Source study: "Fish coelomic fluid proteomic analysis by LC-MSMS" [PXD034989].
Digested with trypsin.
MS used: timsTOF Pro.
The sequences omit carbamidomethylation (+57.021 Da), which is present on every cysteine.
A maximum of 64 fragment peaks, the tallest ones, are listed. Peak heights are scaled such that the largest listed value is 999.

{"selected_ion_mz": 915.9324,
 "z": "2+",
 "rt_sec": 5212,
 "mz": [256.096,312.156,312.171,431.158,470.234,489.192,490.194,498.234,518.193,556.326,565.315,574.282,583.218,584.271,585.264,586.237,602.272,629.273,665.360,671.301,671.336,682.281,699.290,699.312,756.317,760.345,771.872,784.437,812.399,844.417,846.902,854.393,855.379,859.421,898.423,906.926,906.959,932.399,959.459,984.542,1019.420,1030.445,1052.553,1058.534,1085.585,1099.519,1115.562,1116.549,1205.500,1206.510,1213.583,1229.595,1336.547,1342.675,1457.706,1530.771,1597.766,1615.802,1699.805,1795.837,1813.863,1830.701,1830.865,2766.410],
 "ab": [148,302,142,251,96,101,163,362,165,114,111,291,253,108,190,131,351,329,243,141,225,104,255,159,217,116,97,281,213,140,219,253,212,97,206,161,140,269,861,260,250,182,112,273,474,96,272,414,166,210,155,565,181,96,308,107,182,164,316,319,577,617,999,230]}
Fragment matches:
| m/z | ion |
|---|---|
| 665.36 | y5 |
| 812.40 | y6 |
| 959.46 | y7 |
| 1058.53 | y8 |
| 1115.56 | y9 |
| 1229.60 | y10 |
| 1342.68 | y11 |
| 1457.71 | y12 |
| 489.19 | b5 |
| 602.27 | b6 |
| 1597.77 | y14-H2O |
| 1699.81 | y15-NH3 |
| 256.10 | b3-NH3 |
| 584.27 | b6-H2O |
| 699.29 | b7-NH3 |
| 756.32 | b8-NH3 |
| 854.39 | b9-H2O |
| 855.38 | b9-NH3 |
| 574.28 | a6 |
| 906.93 | precursor-H2O^2 |
| 1830.87 | precursor |
Matches:
  NTGTDLNGVFM[Oxidation]TFLER: 0.90
Chemical formula: C79H123N21O27S | Theoretical neutral mass: 1829.8618 Da | Error: -6.3 ppm | Intensity explained: 41% | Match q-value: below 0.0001 | From protein: C3/C5 convertase (LOC116064868, A0A8C9YEC5) | Location: 336-351